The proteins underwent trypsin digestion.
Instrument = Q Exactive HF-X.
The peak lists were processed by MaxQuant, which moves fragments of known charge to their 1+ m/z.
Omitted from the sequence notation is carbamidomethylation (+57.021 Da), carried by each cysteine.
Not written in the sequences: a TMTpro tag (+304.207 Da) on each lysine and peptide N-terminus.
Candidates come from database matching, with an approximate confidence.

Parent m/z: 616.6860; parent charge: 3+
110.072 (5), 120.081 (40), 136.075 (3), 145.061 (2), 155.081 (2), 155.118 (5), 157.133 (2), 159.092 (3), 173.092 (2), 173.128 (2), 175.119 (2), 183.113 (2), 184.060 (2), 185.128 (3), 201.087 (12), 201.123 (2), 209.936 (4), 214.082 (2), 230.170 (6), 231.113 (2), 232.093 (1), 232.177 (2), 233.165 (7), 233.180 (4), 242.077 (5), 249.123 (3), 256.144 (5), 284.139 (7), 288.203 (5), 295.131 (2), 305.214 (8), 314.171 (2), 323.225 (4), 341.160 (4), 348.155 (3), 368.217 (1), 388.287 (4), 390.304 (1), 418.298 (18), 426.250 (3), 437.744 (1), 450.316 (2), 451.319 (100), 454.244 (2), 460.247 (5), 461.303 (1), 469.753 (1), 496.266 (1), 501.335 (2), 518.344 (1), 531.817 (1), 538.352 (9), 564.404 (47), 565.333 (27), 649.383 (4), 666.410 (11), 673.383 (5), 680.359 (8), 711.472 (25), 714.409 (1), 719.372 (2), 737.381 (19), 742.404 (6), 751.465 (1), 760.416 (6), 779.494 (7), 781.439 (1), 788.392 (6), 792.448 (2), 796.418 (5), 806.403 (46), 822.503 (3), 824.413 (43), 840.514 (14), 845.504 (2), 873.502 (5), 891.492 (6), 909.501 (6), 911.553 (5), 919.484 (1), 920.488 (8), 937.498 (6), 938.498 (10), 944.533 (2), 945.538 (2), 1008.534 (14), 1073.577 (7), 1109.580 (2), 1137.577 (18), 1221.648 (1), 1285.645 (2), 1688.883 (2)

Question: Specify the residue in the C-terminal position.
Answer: Residue: lysine (K).

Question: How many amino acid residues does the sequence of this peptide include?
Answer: Peptide length = 11 residues.

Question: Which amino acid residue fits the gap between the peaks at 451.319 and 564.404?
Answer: For a gap of 113.085, the match is leucine or isoleucine (L/I), with residue mass 113.084.

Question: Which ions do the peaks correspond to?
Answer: 120.08 (immonium F), 145.06 (internal-GS), 157.13 (internal-LA-CO), 173.09 (internal-AE-CO), 173.13 (internal-SL-CO), 183.11 (internal-SL-H2O), 185.13 (internal-LA), 201.09 (internal-AE), 201.12 (internal-SL), 305.21 (intact tag), 314.17 (internal-LAE), 348.16 (internal-AEF), 390.30 (a1), 418.30 (b1), 451.32 (y1), 501.34 (b2-CH4SO), 564.40 (y2), 565.33 (b2), 673.38 (b4-CH4SO), 680.36 (b3), 711.47 (y3), 719.37 (b4-H2O), 737.38 (b4), 760.42 (b5-CH4SO), 796.42 (a5), 806.40 (b5-H2O), 822.50 (y4-H2O), 824.41 (b5), 840.51 (y4), 873.50 (b6-CH4SO), 909.50 (a6), 911.55 (y5), 919.48 (b6-H2O), 937.50 (b6), 944.53 (b7-CH4SO), 945.54 (b7-CH4SO isotope), 1008.53 (b7), 1073.58 (b8-CH4SO), 1109.58 (a8), 1137.58 (b8)

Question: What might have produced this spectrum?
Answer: LM[Oxidation]N[Deamidated]GSLAEFIK
How sure: 99%
Could also be: n/a

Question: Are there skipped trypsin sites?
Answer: Missed cleavages: none.

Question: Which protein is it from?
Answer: Adenylyl cyclase-associated protein (CAP2, A0A9F5MYB6), residues 78 to 88.

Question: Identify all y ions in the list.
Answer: y1, y2, y3, y4 and y5.

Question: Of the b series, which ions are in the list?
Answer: b1, b2, b3, b4, b5, b6, b7 and b8.